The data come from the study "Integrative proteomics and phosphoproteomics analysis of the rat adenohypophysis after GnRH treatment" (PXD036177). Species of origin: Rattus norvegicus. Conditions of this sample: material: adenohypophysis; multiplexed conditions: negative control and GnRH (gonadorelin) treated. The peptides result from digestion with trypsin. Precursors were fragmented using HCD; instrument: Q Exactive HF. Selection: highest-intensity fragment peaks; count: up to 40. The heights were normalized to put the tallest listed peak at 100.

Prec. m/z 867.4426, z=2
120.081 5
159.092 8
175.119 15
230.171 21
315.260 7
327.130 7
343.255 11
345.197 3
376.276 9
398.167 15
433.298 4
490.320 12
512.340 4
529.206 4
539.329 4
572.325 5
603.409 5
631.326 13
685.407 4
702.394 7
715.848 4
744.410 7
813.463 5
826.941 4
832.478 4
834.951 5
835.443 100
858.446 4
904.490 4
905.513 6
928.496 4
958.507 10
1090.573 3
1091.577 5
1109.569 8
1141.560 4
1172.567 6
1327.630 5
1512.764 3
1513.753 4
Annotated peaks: 120.08: immonium F, 175.12: y1, 230.17: tag ion, 315.26: a1, 343.26: b1, 490.32: b2, 835.44: p-CH4SO²⁺, 858.45: p-H2O²⁺, 905.51: b6, 1327.63: y12-CH4SO
Candidate: (+229.16)-IFTNSLM(+15.99)FGTSDR
Chance of being right: 0.90
Close rivals: none found
PTMs: a TMT 6/10/11-plex tag on the N-terminus and oxidation on M7
Theoretical neutral mass: 1732.8657 Da
Matched intensity: 52%
Bonds covered: 4 of 12
Source protein: Somatotropin (Gh1, P01244)
Location: 121-133
Protein's organism: Rattus norvegicus
Further peaks fit a co-eluting peptide: (+229.16)-SGDAAIVDM(+15.99)VPGK(+229.16)PMC(+57.02)VESFSDYPPLGR (4+), giving 539.33: y5, 631.33: b5, 702.39: y6, 744.41: b6, 958.51: b8